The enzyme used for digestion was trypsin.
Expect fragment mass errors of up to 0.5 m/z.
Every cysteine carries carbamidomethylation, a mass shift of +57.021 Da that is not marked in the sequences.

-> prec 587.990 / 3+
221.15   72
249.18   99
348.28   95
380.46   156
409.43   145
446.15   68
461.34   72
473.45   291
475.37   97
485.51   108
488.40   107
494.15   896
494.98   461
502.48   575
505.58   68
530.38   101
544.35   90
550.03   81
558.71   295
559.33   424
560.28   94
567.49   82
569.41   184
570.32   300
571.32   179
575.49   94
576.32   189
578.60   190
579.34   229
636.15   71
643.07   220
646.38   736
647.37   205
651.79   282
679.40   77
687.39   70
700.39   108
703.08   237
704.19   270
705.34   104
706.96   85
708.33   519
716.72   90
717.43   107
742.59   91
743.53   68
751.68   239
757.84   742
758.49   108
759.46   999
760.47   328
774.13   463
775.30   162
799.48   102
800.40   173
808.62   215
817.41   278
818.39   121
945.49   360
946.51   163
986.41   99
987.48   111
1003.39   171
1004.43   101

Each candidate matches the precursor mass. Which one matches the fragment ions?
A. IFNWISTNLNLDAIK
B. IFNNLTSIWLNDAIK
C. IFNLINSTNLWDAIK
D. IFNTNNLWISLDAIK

Choice D, IFNTNNLWISLDAIK. The matched b and y ions number 4 for A, 5 for B, 3 for C and 11 for D.

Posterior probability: 99%
Annotated peaks:
ion	m/z
y7	759.46
y6	646.38
b8^2	502.48
y5	559.33
y8	945.49
y7 13C	760.47
b9^2	558.71
y8^2	473.45
b7	817.41
y13^2 or b13^2	751.68
b14^2	808.62
y6 13C	647.37
b8	1003.39
y8 13C	946.51
y7^2	380.46
b7^2	409.43
b7 13C	818.39
b14-H2O^2 or b7-H2O	799.48
b8 13C	1004.43
y5 13C	560.28
b6-NH3	687.39
y4	446.15